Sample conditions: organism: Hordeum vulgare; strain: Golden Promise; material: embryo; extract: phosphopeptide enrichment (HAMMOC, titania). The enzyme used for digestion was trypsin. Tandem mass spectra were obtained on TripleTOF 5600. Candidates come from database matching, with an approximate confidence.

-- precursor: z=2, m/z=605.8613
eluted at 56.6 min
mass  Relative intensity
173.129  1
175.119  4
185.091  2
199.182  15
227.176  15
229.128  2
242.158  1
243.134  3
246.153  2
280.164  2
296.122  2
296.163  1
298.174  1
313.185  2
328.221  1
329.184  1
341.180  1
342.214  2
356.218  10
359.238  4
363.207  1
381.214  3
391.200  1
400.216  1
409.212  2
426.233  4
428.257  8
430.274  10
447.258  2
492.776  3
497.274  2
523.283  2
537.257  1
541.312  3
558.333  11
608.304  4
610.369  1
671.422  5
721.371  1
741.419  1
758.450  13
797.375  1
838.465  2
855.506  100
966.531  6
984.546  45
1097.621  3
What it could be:
1) IIEPSLQALAR (secure)
Modified residues: none | Chemical formula: C54H95N15O16 | Monoisotopic mass: 1209.7081 Da | Bond coverage: 10 of 10 | Specificity: one end was not made by the enzyme
Peak identities:
| m/z | ion |
|---|---|
| 175.119 | y1 |
| 185.091 | internal-PS |
| 199.182 | a2 |
| 227.176 | b2 |
| 229.128 | y2-17 |
| 243.134 | internal-IE |
| 246.153 | y2 |
| 280.164 | internal-PSL-18 |
| 298.174 | internal-PSL |
| 313.185 | internal-LQA |
| 328.221 | a3 |
| 329.184 | internal-SLQ |
| 342.214 | y3-17 |
| 356.218 | b3 |
| 359.238 | y3 |
| 400.216 | internal-SLQA |
| 426.233 | internal-PSLQ |
| 428.257 | y8^2 |
| 430.274 | y4 |
| 492.776 | y9^2 |
| 497.274 | internal-PSLQA |
| 541.312 | y5-17 |
| 558.333 | y5 |
| 671.422 | y6 |
| 741.419 | y7-17 |
| 758.450 | y7 |
| 838.465 | y8-17 |
| 855.506 | y8 |
| 966.531 | y9-18 |
| 984.546 | y9 |
| 1097.621 | y10 |